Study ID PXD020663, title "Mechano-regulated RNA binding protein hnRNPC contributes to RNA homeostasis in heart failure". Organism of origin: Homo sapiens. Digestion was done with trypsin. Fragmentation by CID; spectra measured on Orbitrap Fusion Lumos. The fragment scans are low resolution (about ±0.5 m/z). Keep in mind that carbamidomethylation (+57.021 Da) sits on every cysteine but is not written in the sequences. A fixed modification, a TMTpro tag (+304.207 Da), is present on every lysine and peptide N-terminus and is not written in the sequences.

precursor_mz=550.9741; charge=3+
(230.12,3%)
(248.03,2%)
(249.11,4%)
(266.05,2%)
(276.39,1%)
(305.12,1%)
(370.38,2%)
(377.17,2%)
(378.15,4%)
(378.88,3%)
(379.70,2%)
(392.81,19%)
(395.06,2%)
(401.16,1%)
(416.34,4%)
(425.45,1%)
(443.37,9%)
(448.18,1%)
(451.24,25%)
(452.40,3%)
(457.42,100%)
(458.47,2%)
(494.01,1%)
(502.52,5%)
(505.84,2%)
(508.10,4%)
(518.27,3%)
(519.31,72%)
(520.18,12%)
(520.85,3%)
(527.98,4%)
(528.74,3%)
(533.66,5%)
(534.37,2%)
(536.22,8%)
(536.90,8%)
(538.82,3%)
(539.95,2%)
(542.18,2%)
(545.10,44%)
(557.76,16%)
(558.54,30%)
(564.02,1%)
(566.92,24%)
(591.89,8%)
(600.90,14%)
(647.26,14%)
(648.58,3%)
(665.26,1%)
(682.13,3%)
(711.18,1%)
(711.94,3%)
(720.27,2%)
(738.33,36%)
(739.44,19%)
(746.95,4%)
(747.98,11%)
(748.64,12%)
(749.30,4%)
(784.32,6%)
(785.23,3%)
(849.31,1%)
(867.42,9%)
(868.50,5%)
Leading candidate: VDQHEWTK, 99%
Monoisotopic mass: 1649.9023 Da
Mass error: -1.1 ppm
Share of listed intensity explained: 69%
Protein: Titin (TTN, Q8WZ42)
Location: 31001-31008
Protein's organism: Homo sapiens
Annotation:
(230.12,3%) (?)
(248.03,2%) (?)
(249.11,4%) (?)
(266.05,2%) (?)
(276.39,1%) (?)
(305.12,1%) (?)
(370.38,2%) (?)
(377.17,2%) (?)
(378.15,4%) (?)
(378.88,3%) (?)
(379.70,2%) (?)
(392.81,19%) (b4++)
(395.06,2%) (?)
(401.16,1%) (?)
(416.34,4%) (?)
(425.45,1%) (?)
(443.37,9%) (?)
(448.18,1%) (?)
(451.24,25%) (y1+)
(452.40,3%) (y1+ 13C)
(457.42,100%) (b5++)
(458.47,2%) (?)
(494.01,1%) (?)
(502.52,5%) (?)
(505.84,2%) (?)
(508.10,4%) (?)
(518.27,3%) (?)
(519.31,72%) (b2+)
(520.18,12%) (b2+ 13C)
(520.85,3%) (?)
(527.98,4%) (?)
(528.74,3%) (?)
(533.66,5%) (?)
(534.37,2%) (?)
(536.22,8%) (?)
(536.90,8%) (?)
(538.82,3%) (?)
(539.95,2%) (?)
(542.18,2%) (?)
(545.10,44%) (parent-H2O+++)
(557.76,16%) (y6-H2O++)
(558.54,30%) (?)
(564.02,1%) (?)
(566.92,24%) (y6++)
(591.89,8%) (?)
(600.90,14%) (b7++)
(647.26,14%) (b3+)
(648.58,3%) (?)
(665.26,1%) (?)
(682.13,3%) (?)
(711.18,1%) (?)
(711.94,3%) (?)
(720.27,2%) (?)
(738.33,36%) (y3+)
(739.44,19%) (y3+ 13C)
(746.95,4%) (?)
(747.98,11%) (?)
(748.64,12%) (?)
(749.30,4%) (?)
(784.32,6%) (b4+)
(785.23,3%) (b4+ 13C)
(849.31,1%) (?)
(867.42,9%) (y4+)
(868.50,5%) (y4+ 13C)